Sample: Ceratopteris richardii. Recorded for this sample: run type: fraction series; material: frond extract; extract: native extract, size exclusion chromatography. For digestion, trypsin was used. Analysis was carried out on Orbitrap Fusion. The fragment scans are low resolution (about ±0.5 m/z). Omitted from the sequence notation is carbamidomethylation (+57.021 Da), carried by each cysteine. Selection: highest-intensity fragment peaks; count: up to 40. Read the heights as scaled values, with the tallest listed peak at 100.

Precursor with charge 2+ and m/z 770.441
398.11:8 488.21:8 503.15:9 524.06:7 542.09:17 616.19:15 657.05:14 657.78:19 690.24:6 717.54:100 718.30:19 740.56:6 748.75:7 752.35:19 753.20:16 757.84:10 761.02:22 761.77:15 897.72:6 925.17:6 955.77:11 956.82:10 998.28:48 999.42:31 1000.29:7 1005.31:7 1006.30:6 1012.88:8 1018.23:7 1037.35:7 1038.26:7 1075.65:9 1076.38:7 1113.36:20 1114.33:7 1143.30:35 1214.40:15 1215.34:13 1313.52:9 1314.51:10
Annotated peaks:
503.15 y(5)
616.19 y(6) +L
998.28 y(10)
1113.36 y(11) +D
1214.40 y(12) +T
1313.52 y(13) +V
657.05 y(13)^2
542.09 b(5)
1037.35 b(10)
524.06 b(5)-H2O
1076.38 b(11)-H2O
761.02 precursor-H2O^2
999.42 y(10) iso1
1114.33 y(11) iso1
1215.34 y(12) iso1
Match: IIVTDPDAVLGGLTR (fairly confident, 90%)
Explained intensity: 40% | Protein: S1 motif domain-containing protein (KP509_14G079800, A0A8T2TEP2) | Precursor neutral mass: 1538.867 Da